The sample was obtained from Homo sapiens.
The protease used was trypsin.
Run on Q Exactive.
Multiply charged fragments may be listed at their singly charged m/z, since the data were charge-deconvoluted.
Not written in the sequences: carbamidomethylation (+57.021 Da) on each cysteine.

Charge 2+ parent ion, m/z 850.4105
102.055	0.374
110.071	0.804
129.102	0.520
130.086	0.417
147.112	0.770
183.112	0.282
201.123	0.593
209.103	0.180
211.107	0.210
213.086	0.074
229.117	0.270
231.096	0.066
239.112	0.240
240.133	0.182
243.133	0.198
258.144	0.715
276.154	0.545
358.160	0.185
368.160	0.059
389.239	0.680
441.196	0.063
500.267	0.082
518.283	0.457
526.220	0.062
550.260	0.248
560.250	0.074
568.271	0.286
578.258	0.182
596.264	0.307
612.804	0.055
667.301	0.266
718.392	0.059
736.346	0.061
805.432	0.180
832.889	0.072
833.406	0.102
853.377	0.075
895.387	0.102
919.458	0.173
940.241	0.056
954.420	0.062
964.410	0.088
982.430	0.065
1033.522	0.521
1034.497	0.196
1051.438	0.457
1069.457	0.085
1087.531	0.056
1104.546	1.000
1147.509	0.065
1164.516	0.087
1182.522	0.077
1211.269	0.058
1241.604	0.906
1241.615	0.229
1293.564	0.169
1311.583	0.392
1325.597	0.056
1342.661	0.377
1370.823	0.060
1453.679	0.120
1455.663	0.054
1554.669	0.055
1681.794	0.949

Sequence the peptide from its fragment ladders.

The precursor, m/z 850.4105 with charge state 2+, has neutral mass 1698.806 Da.

y series, read from the C-terminus, beginning at water plus a proton (19.018):
y1 147.112: +128.094 = K
y2 276.154: +129.042 = E
y3 389.239: +113.085 = L/I
y4 518.283: +129.044 = E
y6 718.392: +200.109 = a gap consistent with L/I + S, or T + V
y7 805.432: +87.040 = S
y8 919.458: +114.026 = N
y10 1104.546: +185.088 = a gap consistent with A + N, or G + Q
y11 1241.615: +137.069 = H
y12 1342.661: +101.046 = T
Spacing between the final y ion and MH+: 357.15 = residues left unassigned

Reading from the N-terminal end, the b series starts at a proton (1.007):
b2 229.117: +228.110 = a gap consistent with D + L/I, or E + V, or M + P
b3 358.160: +129.043 = E
b5 596.264: +238.104 = a gap consistent with H + T
b6 667.301: +71.037 = A
b8 895.387: +228.086 = a gap consistent with M + P, or N + N
b9 982.430: +87.043 = S
b10 1069.457: +87.027 = S
b11 1182.522: +113.065 = L/I
b12 1311.583: +129.061 = E
Gap between the last b ion and the whole peptide (MH+, less water): 370.22 = residues left unassigned

Given the precursor mass, the b ion at 667.301 and the y ion at 919.458 break bonds that are 114.06 apart: N

Result: [228.110]ETHANNSSLELEK, incomplete where a mass is shown. Leu and Ile weigh the same, so both are written L.

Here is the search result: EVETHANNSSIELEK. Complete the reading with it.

The gap of 228.110 is EV, calculated 228.111.
Whole peptide: calculated 1698.806 Da, measured 1698.806.

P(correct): 99%
What each peak is:
y10 1104.55
immonium H 110.07
y1 147.11
y2-H2O 258.14
y3 389.24
a2 201.12
y2 276.15
y9 1033.52
y1-H2O 129.10
b10-H2O 1051.44
y4 518.28
y1-NH3 130.09
b12 1311.58
y12 1342.66
a1 102.06
b5 596.26
a5 568.27
b2 229.12
b6 667.30
int(TH) 239.11
y11 1241.62
b2-H2O 211.11
int(IE) 243.13
b3 358.16
b5-H2O 578.26
int(HA) 209.10
y7 805.43
y8 919.46
b12-H2O 1293.56
y13-H2O 1453.68
b8 895.39
b9-H2O 964.41
b11-H2O 1164.52
b10 1069.46
y4-H2O 500.27
b11 1182.52
int(ET-H2O) 213.09
int(ET) 231.10
b9 982.43
b4-H2O 441.20
b10-H2O^2 526.22
a9 954.42
y13^2 736.35
y6 718.39
y10-NH3 1087.53
y11-NH3^2 612.80